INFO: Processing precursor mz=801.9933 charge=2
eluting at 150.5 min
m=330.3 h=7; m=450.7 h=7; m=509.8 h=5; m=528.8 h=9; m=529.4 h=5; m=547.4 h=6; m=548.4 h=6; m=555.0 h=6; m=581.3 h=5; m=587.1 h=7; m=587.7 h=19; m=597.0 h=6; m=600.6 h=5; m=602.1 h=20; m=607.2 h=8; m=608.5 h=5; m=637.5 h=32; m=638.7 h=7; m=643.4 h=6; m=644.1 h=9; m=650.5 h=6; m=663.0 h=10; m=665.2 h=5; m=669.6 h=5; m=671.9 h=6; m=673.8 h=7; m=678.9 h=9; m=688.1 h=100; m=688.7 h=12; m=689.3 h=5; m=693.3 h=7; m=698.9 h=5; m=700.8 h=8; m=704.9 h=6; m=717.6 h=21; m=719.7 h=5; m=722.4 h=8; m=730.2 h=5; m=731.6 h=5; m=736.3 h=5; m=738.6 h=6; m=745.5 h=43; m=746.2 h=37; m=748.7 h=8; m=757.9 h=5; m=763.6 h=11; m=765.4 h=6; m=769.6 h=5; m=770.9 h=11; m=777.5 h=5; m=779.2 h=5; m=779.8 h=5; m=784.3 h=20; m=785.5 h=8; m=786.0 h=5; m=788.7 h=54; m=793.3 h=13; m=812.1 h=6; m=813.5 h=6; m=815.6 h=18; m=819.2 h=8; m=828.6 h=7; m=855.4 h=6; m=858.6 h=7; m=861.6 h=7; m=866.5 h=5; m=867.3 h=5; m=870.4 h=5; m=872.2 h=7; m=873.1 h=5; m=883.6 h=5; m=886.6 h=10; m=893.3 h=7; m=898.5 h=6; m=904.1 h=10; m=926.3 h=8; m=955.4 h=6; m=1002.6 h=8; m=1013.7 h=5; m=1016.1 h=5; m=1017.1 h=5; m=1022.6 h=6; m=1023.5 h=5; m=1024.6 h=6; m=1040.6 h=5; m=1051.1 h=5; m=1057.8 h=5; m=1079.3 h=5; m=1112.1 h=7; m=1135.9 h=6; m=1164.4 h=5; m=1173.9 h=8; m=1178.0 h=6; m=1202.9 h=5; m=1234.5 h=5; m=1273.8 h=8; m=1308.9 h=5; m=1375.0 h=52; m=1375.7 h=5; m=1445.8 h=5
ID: [TMTpro]-VVTIAPGLFATPL - firm, 99%
Modified residues: a TMTpro tag on the N-terminus
Precursor mass error: +0.2 ppm
Bonds covered: 5 of 12
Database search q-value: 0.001
Taxon: Mus musculus
Peptide ends: one end was not made by the enzyme
Residues whose order the peaks leave open: V1-I4, P6-F9, P12-L13
Annotation: [(788.7, "b5"), (1375.0, "b11"), (717.6, "b4"), (815.6, "y8"), (793.3, "precursor-H2O^2+"), (886.6, "y9"), (1273.8, "b10"), (330.3, "y3"), (1202.9, "b9")]

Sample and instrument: Sampled organism(s): Mus musculus. Conditions of this sample: material: retina; mixed conditions: nine mouse strains at 4, 12 and 18 months, both sexes, plus pooled carrier channel. Enzymatic digestion was performed using trypsin. Instrument: Orbitrap Eclipse; fragmentation: CID. MS2 resolution: low (0.5 m/z tolerance).